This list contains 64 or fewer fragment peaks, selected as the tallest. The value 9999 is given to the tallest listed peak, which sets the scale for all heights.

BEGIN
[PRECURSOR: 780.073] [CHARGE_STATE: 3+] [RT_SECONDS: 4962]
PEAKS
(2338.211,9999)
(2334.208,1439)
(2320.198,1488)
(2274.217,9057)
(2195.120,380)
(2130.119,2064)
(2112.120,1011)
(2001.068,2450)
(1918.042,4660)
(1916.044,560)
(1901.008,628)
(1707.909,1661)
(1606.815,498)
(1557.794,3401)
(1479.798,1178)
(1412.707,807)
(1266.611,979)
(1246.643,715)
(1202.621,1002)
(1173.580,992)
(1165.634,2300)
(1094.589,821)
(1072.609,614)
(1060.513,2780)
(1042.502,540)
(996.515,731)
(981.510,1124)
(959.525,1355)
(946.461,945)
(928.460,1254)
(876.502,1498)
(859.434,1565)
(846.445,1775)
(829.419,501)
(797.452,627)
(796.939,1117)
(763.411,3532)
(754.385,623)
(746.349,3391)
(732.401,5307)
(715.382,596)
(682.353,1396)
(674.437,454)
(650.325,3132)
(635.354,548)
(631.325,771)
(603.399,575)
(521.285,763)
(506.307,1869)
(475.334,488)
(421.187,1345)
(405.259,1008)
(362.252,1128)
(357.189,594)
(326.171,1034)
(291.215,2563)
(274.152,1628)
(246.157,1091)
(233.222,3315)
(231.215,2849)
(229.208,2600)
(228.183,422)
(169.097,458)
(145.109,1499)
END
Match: unidentified
Observed mass: 2337.197 Da

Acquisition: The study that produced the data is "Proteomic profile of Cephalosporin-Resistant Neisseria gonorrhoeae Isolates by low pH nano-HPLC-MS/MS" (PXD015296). organism=Neisseria gonorrhoeae. Protease for the digest: trypsin. The data come from Q Exactive.